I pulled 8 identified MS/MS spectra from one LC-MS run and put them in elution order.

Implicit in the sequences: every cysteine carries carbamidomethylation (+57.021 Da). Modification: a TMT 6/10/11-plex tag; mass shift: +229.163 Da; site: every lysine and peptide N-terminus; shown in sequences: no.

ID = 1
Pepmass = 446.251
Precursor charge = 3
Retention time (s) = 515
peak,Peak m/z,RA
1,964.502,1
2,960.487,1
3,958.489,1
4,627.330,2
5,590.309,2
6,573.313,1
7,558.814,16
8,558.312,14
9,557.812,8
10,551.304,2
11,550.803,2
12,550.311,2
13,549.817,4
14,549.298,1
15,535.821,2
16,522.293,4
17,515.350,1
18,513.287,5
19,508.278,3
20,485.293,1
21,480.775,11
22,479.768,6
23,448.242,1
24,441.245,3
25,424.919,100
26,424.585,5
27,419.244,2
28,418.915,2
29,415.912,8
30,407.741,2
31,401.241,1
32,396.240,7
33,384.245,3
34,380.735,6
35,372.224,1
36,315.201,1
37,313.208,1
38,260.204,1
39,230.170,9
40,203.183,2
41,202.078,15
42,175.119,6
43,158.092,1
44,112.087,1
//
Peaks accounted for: [(112.087, "immonium R-17"), (158.092, "y1-17"), (175.119, "y1"), (230.170, "whole tag"), (315.201, "y3-17(2+)"), (372.224, "y4-17(2+)"), (380.735, "y4(2+)"), (384.245, "b2-64"), (424.919, "precursor-64(3+)"), (448.242, "b2"), (480.775, "y6(2+)"), (513.287, "b3-64"), (515.350, "y2-17"), (549.298, "a3"), (573.313, "b6-17(2+)"), (627.330, "b4-64")]
Best hit: M[Oxidation]AENNKR
Conf.: 0.90
Calculated mass: 1335.7335 Da
Protein match: VWA domain-containing protein (EU348_11680, A0A411DND8)
Measured neutral mass: 1335.731 Da

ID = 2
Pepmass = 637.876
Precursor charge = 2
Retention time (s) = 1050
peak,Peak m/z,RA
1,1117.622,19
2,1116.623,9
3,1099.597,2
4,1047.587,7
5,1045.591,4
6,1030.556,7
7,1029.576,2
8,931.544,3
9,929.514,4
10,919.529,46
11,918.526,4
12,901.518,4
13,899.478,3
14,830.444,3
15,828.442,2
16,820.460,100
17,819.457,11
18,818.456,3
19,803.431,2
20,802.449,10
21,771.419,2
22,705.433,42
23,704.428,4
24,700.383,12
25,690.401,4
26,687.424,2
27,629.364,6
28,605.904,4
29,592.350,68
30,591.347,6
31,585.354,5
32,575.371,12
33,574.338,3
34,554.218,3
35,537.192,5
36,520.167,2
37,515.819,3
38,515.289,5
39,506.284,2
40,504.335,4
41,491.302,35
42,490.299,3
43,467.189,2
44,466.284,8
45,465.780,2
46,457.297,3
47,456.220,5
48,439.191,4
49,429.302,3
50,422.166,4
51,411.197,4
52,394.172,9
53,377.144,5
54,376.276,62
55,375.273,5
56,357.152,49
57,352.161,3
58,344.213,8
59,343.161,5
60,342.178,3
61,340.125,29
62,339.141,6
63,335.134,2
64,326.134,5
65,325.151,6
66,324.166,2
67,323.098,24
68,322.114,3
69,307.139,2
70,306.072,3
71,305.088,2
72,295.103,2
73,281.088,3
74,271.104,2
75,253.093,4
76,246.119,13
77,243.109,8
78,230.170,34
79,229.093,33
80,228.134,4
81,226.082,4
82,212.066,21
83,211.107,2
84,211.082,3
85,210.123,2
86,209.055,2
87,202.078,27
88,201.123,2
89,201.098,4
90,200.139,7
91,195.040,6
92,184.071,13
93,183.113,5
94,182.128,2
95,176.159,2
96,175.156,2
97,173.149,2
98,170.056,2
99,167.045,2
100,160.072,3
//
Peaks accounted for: [(230.170, "whole tag"), (344.213, "b1"), (376.276, "y1"), (429.302, "a2"), (457.297, "b2"), (504.335, "y3"), (575.371, "y4"), (585.354, "b3"), (629.364, "precursor-17(2+)"), (690.401, "y5"), (700.383, "b4"), (771.419, "b5"), (818.456, "y6"), (828.442, "b6"), (899.478, "b7"), (931.544, "y7")]
Best hit: NLQDAGAK
Conf.: 0.90
Calculated mass: 1273.7396 Da
Protein match: T9SS type A sorting domain-containing protein (EU348_08645, A0A411DLL9)
Measured neutral mass: 1273.737 Da

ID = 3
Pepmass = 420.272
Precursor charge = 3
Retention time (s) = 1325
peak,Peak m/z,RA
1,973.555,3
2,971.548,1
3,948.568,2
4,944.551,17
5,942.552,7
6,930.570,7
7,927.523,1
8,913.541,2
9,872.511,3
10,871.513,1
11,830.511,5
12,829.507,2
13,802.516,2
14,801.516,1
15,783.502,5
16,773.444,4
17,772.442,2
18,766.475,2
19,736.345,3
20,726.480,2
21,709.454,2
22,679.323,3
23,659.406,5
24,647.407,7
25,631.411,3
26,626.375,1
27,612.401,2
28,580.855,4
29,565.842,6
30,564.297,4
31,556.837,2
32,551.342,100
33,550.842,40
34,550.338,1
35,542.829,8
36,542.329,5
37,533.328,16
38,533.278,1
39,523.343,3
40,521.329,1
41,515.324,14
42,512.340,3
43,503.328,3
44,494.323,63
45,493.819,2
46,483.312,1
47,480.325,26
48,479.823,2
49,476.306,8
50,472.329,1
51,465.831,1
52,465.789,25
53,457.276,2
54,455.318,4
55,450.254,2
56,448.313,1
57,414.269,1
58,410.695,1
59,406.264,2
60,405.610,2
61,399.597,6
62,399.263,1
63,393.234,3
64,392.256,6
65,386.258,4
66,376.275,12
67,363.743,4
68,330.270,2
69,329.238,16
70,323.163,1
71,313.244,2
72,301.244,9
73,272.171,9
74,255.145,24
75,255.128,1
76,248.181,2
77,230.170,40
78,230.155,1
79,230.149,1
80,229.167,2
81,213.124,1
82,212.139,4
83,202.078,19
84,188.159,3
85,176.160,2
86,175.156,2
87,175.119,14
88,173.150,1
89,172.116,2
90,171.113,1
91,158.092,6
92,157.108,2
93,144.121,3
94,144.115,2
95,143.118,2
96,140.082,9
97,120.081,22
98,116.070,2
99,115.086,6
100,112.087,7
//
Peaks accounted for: [(112.087, "immonium R-17"), (120.081, "immonium F"), (157.108, "y1-18"), (158.092, "y1-17"), (175.119, "y1"), (230.170, "whole tag"), (255.145, "y2-17"), (272.171, "y2"), (301.244, "a1"), (329.238, "b1"), (363.743, "y4(2+)"), (392.256, "y5(2+)"), (414.269, "precursor-18(3+)"), (448.313, "a2"), (457.276, "y6-17(2+)"), (465.789, "y6(2+)"), (476.306, "b2"), (494.323, "b5(2+)"), (512.340, "internal-GPK"), (533.328, "b3"), (612.401, "y3-17"), (659.406, "internal-FGPK"), (709.454, "y4-17"), (726.480, "y4"), (766.475, "y5-17"), (783.502, "y5"), (913.541, "y6-17"), (930.570, "y6")]
Best hit: VFGPKPR
Conf.: 0.95
Calculated mass: 1257.7963 Da
Measured neutral mass: 1257.794 Da

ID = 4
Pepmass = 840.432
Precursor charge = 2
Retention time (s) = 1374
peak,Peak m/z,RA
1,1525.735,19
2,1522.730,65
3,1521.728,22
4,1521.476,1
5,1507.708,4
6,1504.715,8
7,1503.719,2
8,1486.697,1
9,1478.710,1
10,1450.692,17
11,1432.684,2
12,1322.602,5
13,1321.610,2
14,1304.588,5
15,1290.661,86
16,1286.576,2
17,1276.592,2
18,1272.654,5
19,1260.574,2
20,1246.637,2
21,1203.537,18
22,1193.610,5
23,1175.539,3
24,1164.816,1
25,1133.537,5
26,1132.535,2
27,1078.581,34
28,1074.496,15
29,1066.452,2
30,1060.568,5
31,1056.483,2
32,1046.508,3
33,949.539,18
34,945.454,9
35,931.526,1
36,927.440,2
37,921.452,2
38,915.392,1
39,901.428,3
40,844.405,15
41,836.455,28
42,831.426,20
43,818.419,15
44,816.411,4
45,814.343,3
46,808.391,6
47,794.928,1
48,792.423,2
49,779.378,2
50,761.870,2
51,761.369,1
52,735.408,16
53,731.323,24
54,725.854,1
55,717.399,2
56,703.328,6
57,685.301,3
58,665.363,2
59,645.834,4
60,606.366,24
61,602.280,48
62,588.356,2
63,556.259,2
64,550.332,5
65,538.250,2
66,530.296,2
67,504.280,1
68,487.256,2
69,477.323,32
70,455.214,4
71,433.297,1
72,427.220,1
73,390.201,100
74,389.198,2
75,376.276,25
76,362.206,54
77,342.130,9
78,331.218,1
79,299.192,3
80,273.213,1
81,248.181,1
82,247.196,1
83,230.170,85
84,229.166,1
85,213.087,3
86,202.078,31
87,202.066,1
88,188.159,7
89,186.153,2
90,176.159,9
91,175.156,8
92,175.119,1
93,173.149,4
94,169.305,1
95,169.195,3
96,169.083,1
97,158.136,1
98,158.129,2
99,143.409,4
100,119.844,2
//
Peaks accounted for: [(213.087, "internal-PD"), (230.170, "whole tag"), (342.130, "internal-PDE"), (362.206, "a1"), (376.276, "y1"), (390.201, "b1"), (455.214, "internal-PDEL"), (477.323, "y2"), (487.256, "b2"), (556.259, "internal-PDELT"), (588.356, "y3-18"), (602.280, "b3"), (606.366, "y3"), (645.834, "y9(2+)"), (685.301, "internal-PDELTE"), (703.328, "a4"), (717.399, "y4-18"), (731.323, "b4"), (735.408, "y4"), (816.411, "a5"), (831.426, "precursor-18(2+)"), (836.455, "y5"), (844.405, "b5"), (927.440, "b6-18"), (931.526, "y6-18"), (945.454, "b6"), (949.539, "y6"), (1046.508, "a7"), (1056.483, "b7-18"), (1060.568, "y7-18"), (1074.496, "b7"), (1078.581, "y7"), (1175.539, "a8"), (1193.610, "y8"), (1203.537, "b8"), (1272.654, "y9-18"), (1276.592, "a9"), (1286.576, "b9-18"), (1290.661, "y9"), (1304.588, "b9")]
Best hit: CPDELTEETK
Conf.: 0.99
Calculated mass: 1678.8489 Da
Measured neutral mass: 1678.849 Da

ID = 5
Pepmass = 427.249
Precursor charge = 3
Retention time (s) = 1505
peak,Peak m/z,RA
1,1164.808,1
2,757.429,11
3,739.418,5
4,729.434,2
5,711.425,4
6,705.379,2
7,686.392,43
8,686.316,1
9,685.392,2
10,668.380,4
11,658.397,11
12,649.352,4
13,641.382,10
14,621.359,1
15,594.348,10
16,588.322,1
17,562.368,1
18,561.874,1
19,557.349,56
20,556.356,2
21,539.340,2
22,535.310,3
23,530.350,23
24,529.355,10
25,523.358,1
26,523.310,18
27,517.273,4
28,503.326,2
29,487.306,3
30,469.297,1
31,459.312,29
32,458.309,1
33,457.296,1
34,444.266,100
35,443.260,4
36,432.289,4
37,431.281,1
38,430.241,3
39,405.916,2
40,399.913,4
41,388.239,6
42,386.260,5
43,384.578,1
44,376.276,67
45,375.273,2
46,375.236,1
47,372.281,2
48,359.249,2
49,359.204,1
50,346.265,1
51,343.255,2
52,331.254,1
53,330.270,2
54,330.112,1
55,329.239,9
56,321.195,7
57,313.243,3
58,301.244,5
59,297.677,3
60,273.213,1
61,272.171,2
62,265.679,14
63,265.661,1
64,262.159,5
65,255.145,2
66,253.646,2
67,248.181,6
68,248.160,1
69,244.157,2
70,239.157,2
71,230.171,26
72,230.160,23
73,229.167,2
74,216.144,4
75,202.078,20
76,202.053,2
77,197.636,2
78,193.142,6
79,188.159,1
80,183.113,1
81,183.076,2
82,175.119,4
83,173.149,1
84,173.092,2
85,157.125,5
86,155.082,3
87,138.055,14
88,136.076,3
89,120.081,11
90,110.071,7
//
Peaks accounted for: [(230.160, "y2-64(2+)"), (230.171, "whole tag"), (253.646, "y2-17(2+)"), (262.159, "y2(2+)"), (265.679, "y3-64(2+)"), (297.677, "y3(2+)"), (301.244, "a1"), (329.239, "b1"), (359.249, "y1-17"), (376.276, "y1"), (405.916, "precursor-64(3+)"), (444.266, "b2"), (459.312, "y2-64"), (523.310, "y2"), (529.355, "a3"), (530.350, "y3-64"), (539.340, "b3-18"), (557.349, "b3"), (594.348, "y3"), (658.397, "a4"), (668.380, "b4-18"), (686.392, "b4"), (705.379, "y4-18"), (729.434, "a5"), (739.418, "b5-18"), (757.429, "b5")]
Best hit: VDLEAM[Oxidation]K
Conf.: 0.98
Calculated mass: 1278.7259 Da
Measured neutral mass: 1278.725 Da

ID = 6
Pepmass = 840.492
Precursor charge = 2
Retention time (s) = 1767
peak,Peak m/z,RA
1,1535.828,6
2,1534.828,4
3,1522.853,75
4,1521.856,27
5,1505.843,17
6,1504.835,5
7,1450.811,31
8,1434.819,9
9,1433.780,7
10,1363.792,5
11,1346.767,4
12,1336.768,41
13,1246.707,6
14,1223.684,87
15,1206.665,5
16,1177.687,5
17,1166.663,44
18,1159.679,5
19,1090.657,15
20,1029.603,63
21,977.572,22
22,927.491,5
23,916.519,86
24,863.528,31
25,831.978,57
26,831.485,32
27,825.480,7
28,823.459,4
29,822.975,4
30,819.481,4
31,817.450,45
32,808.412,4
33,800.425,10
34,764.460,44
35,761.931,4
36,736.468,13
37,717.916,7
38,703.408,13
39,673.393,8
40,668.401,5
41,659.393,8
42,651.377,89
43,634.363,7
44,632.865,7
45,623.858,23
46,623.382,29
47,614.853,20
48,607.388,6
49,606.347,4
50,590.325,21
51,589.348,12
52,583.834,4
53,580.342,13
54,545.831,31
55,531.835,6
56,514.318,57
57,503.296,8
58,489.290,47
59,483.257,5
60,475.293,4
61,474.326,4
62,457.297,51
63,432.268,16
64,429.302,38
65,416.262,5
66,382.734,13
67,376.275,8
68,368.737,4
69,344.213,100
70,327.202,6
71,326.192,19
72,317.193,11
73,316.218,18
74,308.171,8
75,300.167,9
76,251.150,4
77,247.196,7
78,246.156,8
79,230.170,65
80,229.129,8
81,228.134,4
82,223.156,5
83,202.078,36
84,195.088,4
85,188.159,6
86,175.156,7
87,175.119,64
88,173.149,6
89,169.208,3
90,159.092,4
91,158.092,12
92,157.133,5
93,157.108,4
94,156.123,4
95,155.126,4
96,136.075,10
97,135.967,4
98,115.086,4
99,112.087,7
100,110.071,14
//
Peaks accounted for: [(110.071, "immonium H"), (112.087, "immonium R-17"), (157.108, "y1-18"), (158.092, "y1-17"), (175.119, "y1"), (195.088, "internal-GH"), (223.156, "internal-HI-28"), (228.134, "internal-NI"), (229.129, "y2-17"), (230.170, "whole tag"), (246.156, "y2"), (251.150, "internal-HI"), (300.167, "y3-17"), (308.171, "internal-LGH"), (316.218, "a1"), (317.193, "y3"), (327.202, "internal-IVN"), (344.213, "b1"), (416.262, "y4"), (429.302, "a2"), (457.297, "b2"), (489.290, "b7(2+)"), (503.296, "y5"), (514.318, "b3"), (545.831, "b8(2+)"), (580.342, "b9-18(2+)"), (583.834, "y11(2+)"), (589.348, "b9(2+)"), (590.325, "y6"), (623.382, "a4"), (623.858, "b10-18(2+)"), (632.865, "b10(2+)"), (651.377, "b4"), (673.393, "b11-18(2+)"), (703.408, "y7"), (717.916, "b12(2+)"), (736.468, "a5"), (764.460, "b5"), (800.425, "y8-17"), (817.450, "y8"), (831.485, "precursor-18(2+)"), (831.978, "precursor-17(2+)"), (863.528, "b6"), (916.519, "y9"), (977.572, "b7"), (1029.603, "y10"), (1090.657, "b8"), (1159.679, "b9-18"), (1166.663, "y11"), (1177.687, "b9"), (1206.665, "y12-17"), (1223.684, "y12"), (1246.707, "b10-18"), (1336.768, "y13"), (1346.767, "b11-17"), (1363.792, "b11"), (1434.819, "b12")]
Best hit: NLGHIVNISSVAAR
Conf.: 0.99
Calculated mass: 1678.9681 Da
Protein match: SDR family NAD(P)-dependent oxidoreductase (EU348_19190, A0A411DS69)
Measured neutral mass: 1678.969 Da

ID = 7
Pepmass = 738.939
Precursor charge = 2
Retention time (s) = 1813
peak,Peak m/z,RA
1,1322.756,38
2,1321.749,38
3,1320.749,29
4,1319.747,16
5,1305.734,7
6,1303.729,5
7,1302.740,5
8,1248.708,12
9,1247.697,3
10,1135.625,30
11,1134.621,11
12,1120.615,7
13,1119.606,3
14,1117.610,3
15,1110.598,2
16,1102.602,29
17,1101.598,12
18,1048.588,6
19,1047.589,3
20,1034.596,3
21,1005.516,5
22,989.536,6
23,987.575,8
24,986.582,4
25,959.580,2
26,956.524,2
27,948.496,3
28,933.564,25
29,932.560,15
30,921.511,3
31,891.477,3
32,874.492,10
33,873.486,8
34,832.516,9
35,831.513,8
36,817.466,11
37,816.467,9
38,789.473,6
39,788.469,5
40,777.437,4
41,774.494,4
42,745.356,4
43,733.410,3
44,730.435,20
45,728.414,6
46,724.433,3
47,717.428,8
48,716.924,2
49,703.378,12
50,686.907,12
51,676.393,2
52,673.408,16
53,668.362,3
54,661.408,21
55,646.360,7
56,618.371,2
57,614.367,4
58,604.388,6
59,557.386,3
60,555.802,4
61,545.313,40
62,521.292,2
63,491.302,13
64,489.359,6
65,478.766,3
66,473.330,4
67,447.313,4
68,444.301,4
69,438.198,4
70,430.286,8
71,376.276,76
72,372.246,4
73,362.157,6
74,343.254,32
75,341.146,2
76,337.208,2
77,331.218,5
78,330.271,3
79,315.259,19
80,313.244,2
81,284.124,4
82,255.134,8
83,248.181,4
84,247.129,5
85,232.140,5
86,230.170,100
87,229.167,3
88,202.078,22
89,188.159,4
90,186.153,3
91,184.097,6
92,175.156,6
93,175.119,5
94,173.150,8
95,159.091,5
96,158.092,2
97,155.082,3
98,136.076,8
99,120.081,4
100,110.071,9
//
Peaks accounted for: [(230.170, "whole tag"), (315.259, "a1"), (343.254, "b1"), (376.276, "y1"), (430.286, "b2"), (491.302, "y2"), (545.313, "b3"), (604.388, "y3"), (646.360, "b4"), (661.408, "y4"), (703.378, "b5"), (774.494, "y5"), (788.469, "a6"), (816.467, "b6"), (831.513, "y6"), (873.486, "b7"), (932.560, "y7"), (1047.589, "y8"), (1101.598, "b9"), (1134.621, "y9")]
Best hit: ISDTGIGIDK
Conf.: 0.99
Calculated mass: 1475.8601 Da
Protein match: histidine kinase (EU348_21000, A0A411DT11)
Measured neutral mass: 1475.863 Da

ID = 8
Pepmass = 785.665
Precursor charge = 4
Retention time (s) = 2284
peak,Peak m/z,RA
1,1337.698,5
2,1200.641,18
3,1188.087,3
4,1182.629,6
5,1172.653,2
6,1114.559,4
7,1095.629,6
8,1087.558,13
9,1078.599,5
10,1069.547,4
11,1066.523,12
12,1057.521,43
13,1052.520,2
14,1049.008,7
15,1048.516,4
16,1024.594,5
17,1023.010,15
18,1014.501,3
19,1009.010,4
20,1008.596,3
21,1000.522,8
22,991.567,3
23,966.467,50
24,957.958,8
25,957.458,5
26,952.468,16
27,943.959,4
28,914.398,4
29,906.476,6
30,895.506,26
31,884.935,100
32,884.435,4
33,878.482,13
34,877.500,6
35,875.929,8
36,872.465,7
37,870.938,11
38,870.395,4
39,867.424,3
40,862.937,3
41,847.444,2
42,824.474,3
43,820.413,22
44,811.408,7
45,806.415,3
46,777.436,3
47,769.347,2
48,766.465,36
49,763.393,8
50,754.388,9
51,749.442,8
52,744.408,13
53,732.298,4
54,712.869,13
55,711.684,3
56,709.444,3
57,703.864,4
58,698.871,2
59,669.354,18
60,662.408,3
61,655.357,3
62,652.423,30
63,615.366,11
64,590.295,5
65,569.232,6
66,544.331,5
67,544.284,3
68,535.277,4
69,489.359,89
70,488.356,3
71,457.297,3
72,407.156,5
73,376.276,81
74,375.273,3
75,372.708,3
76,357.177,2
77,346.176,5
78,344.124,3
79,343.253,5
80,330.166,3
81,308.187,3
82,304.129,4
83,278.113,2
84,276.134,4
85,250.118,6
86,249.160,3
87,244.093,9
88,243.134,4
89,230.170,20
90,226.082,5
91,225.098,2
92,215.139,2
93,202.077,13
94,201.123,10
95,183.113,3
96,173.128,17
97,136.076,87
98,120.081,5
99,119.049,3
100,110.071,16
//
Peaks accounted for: [(110.071, "immonium H"), (136.076, "immonium Y"), (173.128, "internal-SI-28"), (183.113, "internal-SI-18"), (201.123, "internal-SI"), (215.139, "internal-IE-28"), (225.098, "internal-HS"), (226.082, "internal-NE-18"), (230.170, "whole tag"), (243.134, "internal-IE"), (244.093, "internal-NE"), (250.118, "internal-NY-28"), (278.113, "internal-NY"), (330.166, "internal-SIE"), (343.253, "b1"), (357.177, "internal-IEN"), (376.276, "y1"), (407.156, "internal-NEY"), (457.297, "b2"), (489.359, "y2"), (544.331, "b3"), (615.366, "b4"), (652.423, "y3"), (669.354, "b10(2+)"), (703.864, "b11-18(2+)"), (712.869, "b11(2+)"), (744.408, "b5"), (749.442, "y4-17"), (754.388, "b12-18(2+)"), (763.393, "b12(2+)"), (766.465, "y4"), (811.408, "b13-18(2+)"), (820.413, "b13(2+)"), (872.465, "b6"), (875.929, "b14-18(2+)"), (877.500, "y5-18"), (878.482, "y5-17"), (884.935, "b14(2+)"), (895.506, "y5"), (957.458, "b15-18(2+)"), (957.958, "b15-17(2+)"), (966.467, "b15(2+)"), (991.567, "y6-17"), (1000.522, "b7"), (1008.596, "y6"), (1014.501, "b16-17(2+)"), (1023.010, "b16(2+)"), (1057.521, "b17-18(2+)"), (1066.523, "b17(2+)"), (1069.547, "b8-18"), (1078.599, "y7-17"), (1087.558, "b8"), (1095.629, "y7"), (1114.559, "b18-17(2+)"), (1172.653, "a9"), (1182.629, "b9-18"), (1200.641, "b9"), (1337.698, "b10")]
Best hit: INSAEQQSIHSTNEYLSIENYLK
Conf.: 0.99
Calculated mass: 3138.6239 Da
Measured neutral mass: 3138.631 Da

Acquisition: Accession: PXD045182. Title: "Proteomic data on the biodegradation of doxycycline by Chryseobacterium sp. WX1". Derived from Chryseobacterium sp. P567. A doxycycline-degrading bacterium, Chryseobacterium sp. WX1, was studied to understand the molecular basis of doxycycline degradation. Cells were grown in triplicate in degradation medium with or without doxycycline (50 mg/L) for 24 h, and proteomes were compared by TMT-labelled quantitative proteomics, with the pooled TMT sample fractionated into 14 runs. Recorded for this sample: strain: WX1; material: cells; time: 24 h; medium: doxycycline degradation medium. Cleaved with trypsin. The spectra come from Orbitrap Exploris 480, and fragmentation was by HCD.